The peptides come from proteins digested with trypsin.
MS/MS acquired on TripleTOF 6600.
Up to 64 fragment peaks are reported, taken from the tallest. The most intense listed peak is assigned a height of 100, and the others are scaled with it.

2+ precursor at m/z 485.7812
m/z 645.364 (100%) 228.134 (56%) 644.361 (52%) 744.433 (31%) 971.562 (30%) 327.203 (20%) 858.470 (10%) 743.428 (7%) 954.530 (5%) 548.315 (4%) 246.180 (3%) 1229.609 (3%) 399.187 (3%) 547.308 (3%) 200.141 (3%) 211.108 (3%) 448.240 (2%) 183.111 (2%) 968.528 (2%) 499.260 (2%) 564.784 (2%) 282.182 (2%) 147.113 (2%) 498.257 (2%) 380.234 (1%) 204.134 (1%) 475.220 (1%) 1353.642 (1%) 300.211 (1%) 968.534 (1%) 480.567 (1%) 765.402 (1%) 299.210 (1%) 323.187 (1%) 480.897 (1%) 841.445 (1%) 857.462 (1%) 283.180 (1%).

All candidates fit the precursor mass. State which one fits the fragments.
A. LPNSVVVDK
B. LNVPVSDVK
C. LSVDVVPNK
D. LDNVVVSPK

Option B: LNVPVSDVK. Totals of matched b and y ions: 2 for A, 8 for B, 2 for C and 2 for D.

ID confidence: 99%
Annotated peaks:
- y1, 147.11
- a2, 200.14
- b2-NH3, 211.11
- b2, 228.13
- y2, 246.18
- a3, 299.21
- b3, 327.20
- int. PVSD, 399.19
- y4, 448.24
- int. PVSDV, 498.26
- y5, 547.31
- y6, 644.36
- y7, 743.43